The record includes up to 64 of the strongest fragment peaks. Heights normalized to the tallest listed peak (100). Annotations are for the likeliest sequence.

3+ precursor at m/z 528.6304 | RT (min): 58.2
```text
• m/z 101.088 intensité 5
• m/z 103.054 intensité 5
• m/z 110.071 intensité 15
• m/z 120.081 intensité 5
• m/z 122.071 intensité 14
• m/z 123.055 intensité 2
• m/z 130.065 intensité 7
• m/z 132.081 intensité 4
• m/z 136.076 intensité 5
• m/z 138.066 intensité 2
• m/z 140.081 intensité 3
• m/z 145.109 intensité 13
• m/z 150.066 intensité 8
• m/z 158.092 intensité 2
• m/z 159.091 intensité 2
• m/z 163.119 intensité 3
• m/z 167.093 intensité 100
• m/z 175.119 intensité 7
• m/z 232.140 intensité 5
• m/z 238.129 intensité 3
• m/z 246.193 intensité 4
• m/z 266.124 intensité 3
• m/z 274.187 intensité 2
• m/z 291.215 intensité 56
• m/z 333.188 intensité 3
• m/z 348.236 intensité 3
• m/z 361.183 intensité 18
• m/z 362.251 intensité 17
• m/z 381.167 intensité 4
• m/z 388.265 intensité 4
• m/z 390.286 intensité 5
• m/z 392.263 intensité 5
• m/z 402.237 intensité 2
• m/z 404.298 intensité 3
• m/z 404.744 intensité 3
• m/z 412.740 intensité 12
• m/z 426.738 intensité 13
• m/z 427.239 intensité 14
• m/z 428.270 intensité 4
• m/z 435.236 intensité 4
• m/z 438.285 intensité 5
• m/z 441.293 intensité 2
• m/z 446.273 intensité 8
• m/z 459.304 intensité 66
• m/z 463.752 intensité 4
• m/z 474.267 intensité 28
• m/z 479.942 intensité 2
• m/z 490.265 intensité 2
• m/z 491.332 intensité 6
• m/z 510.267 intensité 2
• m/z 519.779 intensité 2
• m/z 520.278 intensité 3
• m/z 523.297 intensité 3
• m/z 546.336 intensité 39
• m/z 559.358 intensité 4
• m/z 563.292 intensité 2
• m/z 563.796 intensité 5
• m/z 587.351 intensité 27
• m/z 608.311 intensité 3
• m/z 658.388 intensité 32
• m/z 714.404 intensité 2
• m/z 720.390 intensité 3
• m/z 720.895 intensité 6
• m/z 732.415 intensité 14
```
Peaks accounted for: 291.215: y1, 362.251: y2, 459.304: y3, 546.336: y4, 732.415: y5, 463.752: y6++, 232.140: b1, 361.183: b2, 474.267: b3, 587.351: b4, 658.388: b5, 426.738: b6++, 519.779: b7++, 563.292: b8++, 274.187: y1-NH3, 441.293: y3-H2O, 714.404: y5-H2O, 490.265: y7-H2O++, 333.188: a2, 446.273: a3, 559.358: a4, 238.129: int AH[Carbamidomethyl]-CO, 266.124: int AH[Carbamidomethyl], 381.167: int H[Carbamidomethyl]W, 110.071: immonium H, 159.091: immonium W, 145.109: intact tag, 520.278: b7++ 13C
Peptide: [iTRAQ4plex]-SEILAH[Carbamidomethyl]WSPAK[iTRAQ4plex] [good]
PTMs: an iTRAQ 4-plex tag on the N-terminus, carbamidomethylation on H6 and an iTRAQ 4-plex tag on K11
Theoretical neutral mass: 1582.8711 Da
Organism: Homo sapiens
Neutral mass: 1582.869 Da
Order not fixed by the main ion series: none

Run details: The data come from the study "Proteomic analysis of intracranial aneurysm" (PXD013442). The biological source of the sample is Homo sapiens. Sample conditions: material: brain vessel tissue; groups in itraq mix: control and three intracranial aneurysm subgroups (pooled). Peptides were generated by digestion with trypsin. Precursors were fragmented using HCD; instrument: LTQ Orbitrap.